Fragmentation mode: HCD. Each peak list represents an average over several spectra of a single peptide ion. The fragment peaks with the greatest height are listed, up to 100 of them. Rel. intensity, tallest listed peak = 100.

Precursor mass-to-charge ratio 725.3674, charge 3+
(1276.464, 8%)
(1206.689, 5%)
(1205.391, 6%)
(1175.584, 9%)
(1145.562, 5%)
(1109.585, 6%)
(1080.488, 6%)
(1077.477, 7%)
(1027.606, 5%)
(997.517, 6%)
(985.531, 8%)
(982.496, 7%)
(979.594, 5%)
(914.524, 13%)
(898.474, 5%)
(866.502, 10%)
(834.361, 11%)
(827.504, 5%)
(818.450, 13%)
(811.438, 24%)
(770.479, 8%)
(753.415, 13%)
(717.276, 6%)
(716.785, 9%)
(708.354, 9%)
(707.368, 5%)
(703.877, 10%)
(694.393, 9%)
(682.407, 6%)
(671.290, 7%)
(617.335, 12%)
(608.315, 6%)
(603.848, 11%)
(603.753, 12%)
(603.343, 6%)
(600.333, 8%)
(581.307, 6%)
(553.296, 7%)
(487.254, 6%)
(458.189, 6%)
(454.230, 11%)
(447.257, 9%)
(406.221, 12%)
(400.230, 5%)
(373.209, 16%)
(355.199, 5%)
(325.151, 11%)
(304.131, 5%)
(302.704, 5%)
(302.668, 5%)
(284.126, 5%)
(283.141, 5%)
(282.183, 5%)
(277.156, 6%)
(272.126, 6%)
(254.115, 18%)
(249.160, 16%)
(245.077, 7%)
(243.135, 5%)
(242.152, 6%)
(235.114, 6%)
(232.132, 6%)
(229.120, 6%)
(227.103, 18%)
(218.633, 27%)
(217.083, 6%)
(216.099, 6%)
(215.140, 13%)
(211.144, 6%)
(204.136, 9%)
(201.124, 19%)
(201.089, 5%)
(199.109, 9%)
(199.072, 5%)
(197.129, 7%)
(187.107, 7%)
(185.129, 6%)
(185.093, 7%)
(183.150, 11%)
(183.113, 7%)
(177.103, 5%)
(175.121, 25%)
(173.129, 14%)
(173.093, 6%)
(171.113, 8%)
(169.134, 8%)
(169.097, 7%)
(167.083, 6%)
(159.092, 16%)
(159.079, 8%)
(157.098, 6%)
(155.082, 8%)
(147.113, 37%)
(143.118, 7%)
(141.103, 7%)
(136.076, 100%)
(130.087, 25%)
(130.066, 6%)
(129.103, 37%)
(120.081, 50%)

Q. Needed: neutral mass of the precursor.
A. The m/z less the proton mass (1.00728), all multiplied by 3, is 2173.080 Da.

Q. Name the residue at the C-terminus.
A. K, lysine.

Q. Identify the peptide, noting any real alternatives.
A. APNLGQLYGT[+14.0157]YGNPNLNPEK
Confidence: almost certain

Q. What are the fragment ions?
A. 136.076 Imm-Y, 147.113 y(1), 129.103 y(1)-H2O, 130.087 y(1)-NH3, 811.438 y(7), 373.209 y(3), 406.221 y(7)^2+, 454.230 y(8)-H2O^2+, 1175.584 b(11)-NH3, 694.393 b(7), 600.333 y(5), 141.103 a(2), 187.107 y(3)^2+, 169.097 b(2), 982.496 y(9), 130.066 y(2)-NH3^2+, 487.254 y(4), 581.307 b(6), 283.141 b(3), 1145.562 y(10), 355.199 y(3)-H2O

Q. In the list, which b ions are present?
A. b2, b3, b6 and b7.

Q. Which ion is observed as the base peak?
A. The peak at m/z 136.076 belongs to Imm-Y, i.e. the immonium ion of tyrosine.